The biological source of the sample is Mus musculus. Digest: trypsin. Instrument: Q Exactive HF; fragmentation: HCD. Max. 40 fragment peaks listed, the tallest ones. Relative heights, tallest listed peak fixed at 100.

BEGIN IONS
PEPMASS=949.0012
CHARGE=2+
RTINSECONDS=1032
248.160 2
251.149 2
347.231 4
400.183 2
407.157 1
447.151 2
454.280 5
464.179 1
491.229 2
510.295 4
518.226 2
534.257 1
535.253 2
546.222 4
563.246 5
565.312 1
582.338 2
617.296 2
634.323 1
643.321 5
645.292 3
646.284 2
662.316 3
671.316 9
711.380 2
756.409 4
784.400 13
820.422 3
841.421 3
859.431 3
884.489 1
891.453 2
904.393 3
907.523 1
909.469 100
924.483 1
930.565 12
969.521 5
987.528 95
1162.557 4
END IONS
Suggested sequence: ALC[Carbamidomethyl]YPRVKVGNEYVTK - 0.85 or anything else - 0.15
Formula: C85H137N23O24S; Theoretical neutral mass: 1895.9928 Da; Precursor error: -2.6 ppm; Bonds covered: 4 of 15; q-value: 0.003; Precursor neutral mass: 1895.988 Da; Residues the ladder does not order: A1-K8, V9-E12, T15-K16
Interpreted peaks:
248.16  y2
347.23  y3
510.30  y4
909.47  y8
891.45  y8-H2O
400.18  int(VGNE)
407.16  int(NEY)
464.18  int(GNEY)